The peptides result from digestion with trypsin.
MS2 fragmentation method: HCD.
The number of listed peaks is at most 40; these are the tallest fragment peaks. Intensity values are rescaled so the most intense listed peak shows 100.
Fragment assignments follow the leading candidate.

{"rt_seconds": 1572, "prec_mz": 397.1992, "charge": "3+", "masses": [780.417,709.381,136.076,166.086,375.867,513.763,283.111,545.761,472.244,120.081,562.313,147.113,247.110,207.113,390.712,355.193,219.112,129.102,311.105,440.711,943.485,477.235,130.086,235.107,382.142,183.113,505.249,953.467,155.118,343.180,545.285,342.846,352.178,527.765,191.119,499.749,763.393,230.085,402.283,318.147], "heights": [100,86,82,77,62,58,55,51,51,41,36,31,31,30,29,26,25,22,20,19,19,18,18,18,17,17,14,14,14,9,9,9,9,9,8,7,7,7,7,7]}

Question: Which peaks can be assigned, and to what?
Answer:
ion	m/z
y1 +K	147.113
y3 +RV	402.283
y4 +C(+57.02)	562.313
y5 +F	709.381
y5²⁺	355.193
y6 +A	780.417
y6²⁺	390.712
y7 +Y	943.485
y7²⁺	472.244
y8²⁺ +M(+15.99)	545.761
b2 +VM(+15.99)	247.110
y1-H2O	129.102
y1-NH3	130.086
y4-NH3	545.285
y6-NH3	763.393
y8-CH4SO²⁺	513.763
b2-CH4SO	183.113
a2	219.112
parent-CH4SO³⁺	375.867
internal YA-CO	207.113
internal YA	235.107
internal M(+15.99)Y-CO	283.111
internal M(+15.99)Y	311.105
internal M(+15.99)YA	382.142
Imm-F	120.081
Imm-Y	136.076

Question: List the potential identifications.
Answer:
* VM(+15.99)YAFC(+57.02)RVK | 99%

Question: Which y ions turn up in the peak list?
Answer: y1, y3, y4, y5, y6, y7 and y8.

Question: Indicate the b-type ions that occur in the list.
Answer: b2.

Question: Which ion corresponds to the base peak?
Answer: For m/z 780.417, the assignment is y6: the last 6 residues (AFCRVK), charge 1+.

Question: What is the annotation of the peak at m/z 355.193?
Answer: That's y5²⁺ at m/z 355.193, in other words the last 5 residues (FCRVK), charge 2+.